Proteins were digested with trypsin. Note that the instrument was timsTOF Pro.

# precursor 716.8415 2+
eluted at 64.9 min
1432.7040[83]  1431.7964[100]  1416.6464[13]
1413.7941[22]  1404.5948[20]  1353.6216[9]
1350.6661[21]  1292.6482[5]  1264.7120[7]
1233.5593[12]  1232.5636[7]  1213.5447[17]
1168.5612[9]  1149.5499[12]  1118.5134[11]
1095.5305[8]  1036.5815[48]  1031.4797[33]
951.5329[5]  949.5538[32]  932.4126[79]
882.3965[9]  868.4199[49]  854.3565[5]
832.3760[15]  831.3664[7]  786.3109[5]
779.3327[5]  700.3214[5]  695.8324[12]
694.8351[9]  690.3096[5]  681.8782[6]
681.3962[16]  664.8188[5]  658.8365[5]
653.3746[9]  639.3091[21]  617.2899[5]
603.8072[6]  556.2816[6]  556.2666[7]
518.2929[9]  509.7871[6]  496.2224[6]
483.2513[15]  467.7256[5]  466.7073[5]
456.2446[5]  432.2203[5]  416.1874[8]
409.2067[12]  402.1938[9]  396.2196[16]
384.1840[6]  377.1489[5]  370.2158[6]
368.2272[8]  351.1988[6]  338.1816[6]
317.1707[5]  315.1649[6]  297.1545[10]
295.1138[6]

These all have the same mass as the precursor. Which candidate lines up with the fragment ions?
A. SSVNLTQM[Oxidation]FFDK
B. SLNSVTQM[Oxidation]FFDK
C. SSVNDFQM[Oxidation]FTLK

Choice B, SLNSVTQM[Oxidation]FFDK.

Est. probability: 99%
Fragment assignments: 297.1545 -> b3-H2O | 315.1649 -> b3 | 377.1489 -> int(TQM[Oxidation]) | 384.1840 -> b4-H2O | 402.1938 -> b4 | 409.2067 -> y3 | 416.1874 -> y6(2+) | 466.7073 -> y7(2+) | 483.2513 -> b5-H2O | 639.3091 -> y5-CH4SO | 831.3664 -> y6 | 868.4199 -> y7-CH4SO | 932.4126 -> y7 | 1031.4797 -> y8 | 1118.5134 -> y9 | 1168.5612 -> y10-CH4SO | 1232.5636 -> y10